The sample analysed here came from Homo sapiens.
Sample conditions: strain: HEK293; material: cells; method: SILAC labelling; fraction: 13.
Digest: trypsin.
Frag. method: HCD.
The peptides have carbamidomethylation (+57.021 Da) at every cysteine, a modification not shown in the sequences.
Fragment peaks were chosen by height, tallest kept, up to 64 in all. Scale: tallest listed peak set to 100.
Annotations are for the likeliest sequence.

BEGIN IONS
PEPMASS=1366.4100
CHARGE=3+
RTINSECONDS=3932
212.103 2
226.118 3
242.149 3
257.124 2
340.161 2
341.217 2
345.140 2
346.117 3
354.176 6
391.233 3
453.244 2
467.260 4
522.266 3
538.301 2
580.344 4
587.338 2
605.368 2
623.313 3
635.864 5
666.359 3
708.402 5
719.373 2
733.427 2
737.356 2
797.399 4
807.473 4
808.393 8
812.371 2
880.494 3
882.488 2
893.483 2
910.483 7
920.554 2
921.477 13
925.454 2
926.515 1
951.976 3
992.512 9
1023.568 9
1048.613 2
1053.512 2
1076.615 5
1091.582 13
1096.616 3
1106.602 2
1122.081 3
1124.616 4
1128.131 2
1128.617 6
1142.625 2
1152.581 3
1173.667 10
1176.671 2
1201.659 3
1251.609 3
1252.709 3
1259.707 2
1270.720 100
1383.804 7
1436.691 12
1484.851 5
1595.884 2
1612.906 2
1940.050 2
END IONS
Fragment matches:
605.368  y5
733.427  y6
880.494  y7
1076.615  y9
1173.667  y10
587.338  y10++
1270.720  y11
635.864  y11++
1383.804  y12
1484.851  y13
1612.906  y14
522.266  b5
623.313  b6
737.356  b7
808.393  b8
921.477  b9
992.512  b10
1091.582  b11
1251.609  b12
1436.691  b14
951.976  b18++
1122.081  b21++
1252.709  y11-H2O
1595.884  y14-NH3
893.483  a9
226.118  internal QP
242.149  internal QL
257.124  internal QQ
341.217  internal LQV
346.117  internal CGQ
354.176  internal QPQ
391.233  internal PPPV
467.260  internal PQQL
538.301  internal PPPVF
580.344  internal PQQLL
666.359  internal PPPVFQ
708.402  internal PQQLLQ
Proposed sequence: GVDHLTNAIAVCGQPQQLLQVLQQTLPPPVFQMLLTK with an M+1 precursor (confidence 0.90)
Mods: only the fixed ones; Formula: C184H303N49O52S2; Theoretical neutral mass: 4095.2013 Da; Backbone bonds with an ion: 20 of 36; Source protein: Mitochondrial import receptor subunit TOM20 homolog (TOMM20, Q15388); Location: 89-125; Protein's organism: Homo sapiens; Neutral mass: 4096.208 Da (M+1 peak)